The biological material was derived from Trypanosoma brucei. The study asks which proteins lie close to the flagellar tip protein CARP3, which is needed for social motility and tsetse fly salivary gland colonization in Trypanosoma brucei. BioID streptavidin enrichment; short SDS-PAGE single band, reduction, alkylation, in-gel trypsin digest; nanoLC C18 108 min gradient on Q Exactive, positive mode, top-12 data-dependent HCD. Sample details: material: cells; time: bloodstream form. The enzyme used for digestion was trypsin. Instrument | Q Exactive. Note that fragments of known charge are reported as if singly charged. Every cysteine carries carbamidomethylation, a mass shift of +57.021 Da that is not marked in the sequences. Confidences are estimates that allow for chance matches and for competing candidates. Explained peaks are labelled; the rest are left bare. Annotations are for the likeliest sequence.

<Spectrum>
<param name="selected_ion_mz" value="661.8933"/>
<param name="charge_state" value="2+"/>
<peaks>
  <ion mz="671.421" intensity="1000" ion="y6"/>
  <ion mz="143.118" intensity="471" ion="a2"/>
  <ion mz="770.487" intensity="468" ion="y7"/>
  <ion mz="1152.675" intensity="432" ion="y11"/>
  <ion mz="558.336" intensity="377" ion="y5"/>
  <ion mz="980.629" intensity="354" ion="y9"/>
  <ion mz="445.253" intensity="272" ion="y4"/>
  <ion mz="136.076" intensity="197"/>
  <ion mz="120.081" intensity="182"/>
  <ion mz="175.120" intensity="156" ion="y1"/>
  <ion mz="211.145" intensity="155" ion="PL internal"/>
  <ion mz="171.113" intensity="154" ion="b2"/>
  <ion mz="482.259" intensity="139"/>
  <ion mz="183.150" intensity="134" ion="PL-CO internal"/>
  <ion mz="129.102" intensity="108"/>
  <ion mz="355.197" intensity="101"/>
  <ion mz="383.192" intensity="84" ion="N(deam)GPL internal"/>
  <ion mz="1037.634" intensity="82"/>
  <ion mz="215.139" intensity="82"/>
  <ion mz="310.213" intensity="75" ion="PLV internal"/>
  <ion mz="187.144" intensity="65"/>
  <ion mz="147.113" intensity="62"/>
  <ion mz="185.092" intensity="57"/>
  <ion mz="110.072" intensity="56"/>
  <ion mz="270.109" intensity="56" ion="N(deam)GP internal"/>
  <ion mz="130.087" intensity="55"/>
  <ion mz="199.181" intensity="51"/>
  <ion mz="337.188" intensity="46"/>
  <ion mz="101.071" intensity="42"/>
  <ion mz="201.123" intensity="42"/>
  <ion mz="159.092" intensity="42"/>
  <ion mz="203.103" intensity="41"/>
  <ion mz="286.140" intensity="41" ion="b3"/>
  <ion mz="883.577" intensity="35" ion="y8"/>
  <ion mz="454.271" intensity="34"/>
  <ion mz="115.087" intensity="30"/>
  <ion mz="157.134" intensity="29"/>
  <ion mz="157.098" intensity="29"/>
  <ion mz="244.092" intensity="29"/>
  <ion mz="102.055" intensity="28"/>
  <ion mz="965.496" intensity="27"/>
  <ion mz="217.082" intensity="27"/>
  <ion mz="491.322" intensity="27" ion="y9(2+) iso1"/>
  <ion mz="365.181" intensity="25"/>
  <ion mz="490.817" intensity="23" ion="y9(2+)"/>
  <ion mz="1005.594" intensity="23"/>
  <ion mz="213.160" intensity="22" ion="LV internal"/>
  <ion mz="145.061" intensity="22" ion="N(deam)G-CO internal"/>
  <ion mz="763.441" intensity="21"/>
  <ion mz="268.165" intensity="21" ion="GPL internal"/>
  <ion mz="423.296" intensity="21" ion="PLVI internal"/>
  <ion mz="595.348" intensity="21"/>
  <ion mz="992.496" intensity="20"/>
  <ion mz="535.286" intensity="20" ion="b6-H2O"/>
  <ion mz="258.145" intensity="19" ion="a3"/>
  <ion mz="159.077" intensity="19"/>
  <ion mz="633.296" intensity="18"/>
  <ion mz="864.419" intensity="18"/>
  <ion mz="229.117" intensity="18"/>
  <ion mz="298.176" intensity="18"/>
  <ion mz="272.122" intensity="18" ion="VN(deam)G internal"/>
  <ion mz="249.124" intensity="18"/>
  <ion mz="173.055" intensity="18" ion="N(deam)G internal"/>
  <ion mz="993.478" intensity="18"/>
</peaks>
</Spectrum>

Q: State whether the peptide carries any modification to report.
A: Yes. On the peptide: deamidation on N3.

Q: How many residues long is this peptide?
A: The peptide is 13 residues long.

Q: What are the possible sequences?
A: AVN(deam)GPLVILGNVR
How sure: firm, 99%
Runners-up: -

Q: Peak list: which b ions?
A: b2 and b3.

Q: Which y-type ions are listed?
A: y1, y4, y5, y6, y7, y8, y9 and y11.

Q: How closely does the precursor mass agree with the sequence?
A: Theoretical m/z = 661.8932, thus error = +0.2 ppm.